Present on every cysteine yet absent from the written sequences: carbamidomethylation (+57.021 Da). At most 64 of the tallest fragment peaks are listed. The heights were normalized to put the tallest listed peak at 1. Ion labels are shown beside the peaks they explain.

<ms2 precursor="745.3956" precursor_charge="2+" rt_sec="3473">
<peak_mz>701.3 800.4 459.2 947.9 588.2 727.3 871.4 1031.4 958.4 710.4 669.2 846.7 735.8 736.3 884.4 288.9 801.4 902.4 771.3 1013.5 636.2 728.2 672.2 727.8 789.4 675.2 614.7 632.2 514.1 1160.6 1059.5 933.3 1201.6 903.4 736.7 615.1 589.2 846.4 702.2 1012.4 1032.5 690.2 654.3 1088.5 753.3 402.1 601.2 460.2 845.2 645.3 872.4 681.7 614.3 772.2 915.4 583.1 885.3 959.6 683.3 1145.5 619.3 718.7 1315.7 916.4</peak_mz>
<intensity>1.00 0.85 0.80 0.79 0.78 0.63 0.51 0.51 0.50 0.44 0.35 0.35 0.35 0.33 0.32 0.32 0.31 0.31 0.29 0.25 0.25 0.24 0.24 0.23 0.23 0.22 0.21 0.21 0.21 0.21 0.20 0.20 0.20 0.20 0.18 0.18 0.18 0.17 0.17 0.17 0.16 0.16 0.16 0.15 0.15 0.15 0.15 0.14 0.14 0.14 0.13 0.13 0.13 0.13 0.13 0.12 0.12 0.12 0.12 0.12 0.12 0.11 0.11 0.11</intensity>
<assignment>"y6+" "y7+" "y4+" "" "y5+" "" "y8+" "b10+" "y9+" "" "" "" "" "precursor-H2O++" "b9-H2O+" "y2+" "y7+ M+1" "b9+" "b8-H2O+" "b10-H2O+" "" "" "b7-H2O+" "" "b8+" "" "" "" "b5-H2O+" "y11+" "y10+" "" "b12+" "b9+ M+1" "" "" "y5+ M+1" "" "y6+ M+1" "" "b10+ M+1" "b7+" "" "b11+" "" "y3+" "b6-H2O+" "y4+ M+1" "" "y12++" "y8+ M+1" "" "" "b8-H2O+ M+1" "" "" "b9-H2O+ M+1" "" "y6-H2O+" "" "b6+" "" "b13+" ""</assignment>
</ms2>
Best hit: SLETTSAVIEGINR (confidence 99%)
Chemical formula: C62H108N18O24; Error: -1.2 ppm; Neutral mass: 1488.777 Da

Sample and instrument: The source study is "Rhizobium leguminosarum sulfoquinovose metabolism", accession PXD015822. Sample source (organism): Rhizobium cf. leguminosarum. Recorded for this sample: material: whole cell lysate; treatment: sulfoquinovose. The digest was prepared with trypsin. Instrument: LTQ Orbitrap Elite, CID. Fragment m/z values are accurate only to about 0.5.